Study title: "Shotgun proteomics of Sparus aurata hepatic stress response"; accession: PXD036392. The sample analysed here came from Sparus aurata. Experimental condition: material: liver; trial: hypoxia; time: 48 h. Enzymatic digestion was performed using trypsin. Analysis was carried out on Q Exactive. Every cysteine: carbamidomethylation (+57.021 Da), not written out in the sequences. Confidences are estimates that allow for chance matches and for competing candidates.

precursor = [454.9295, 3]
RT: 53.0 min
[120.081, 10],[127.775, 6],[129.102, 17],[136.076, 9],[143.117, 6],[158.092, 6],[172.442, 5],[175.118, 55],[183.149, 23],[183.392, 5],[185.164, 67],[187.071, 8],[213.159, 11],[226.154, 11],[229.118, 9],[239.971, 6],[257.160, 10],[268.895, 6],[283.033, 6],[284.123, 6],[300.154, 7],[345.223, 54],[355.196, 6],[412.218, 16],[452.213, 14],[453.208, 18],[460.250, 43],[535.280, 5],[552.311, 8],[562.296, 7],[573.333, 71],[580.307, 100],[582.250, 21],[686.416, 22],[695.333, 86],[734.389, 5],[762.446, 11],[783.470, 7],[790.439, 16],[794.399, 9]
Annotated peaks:
175.118,y1 +R
345.223,y3 +AV
460.250,y4 +D
573.333,y5 +I
686.416,y6 +I
783.470,y7 +P
226.154,b2 +KP
355.196,b3 +E
412.218,b4 +G
580.307,b6 +PA
790.439,b8 +PI
158.092,y1-NH3
257.160,y2-NH3
562.296,b6-H2O
552.311,a6
762.446,a8
187.071,int(EG)
229.118,int(ID)
284.123,int(PEG)
300.154,int(IDA)
452.213,int(PEGPA)
Likeliest peptide: KPEGPAPIIDAVR
Estimated confidence: 99%
Mods: none
Precursor error: -0.0 ppm
Matched intensity: 60%
Neutral mass: 1361.767 Da
Order not shown by the fragments: K1-P2, P5-A6, A11-V12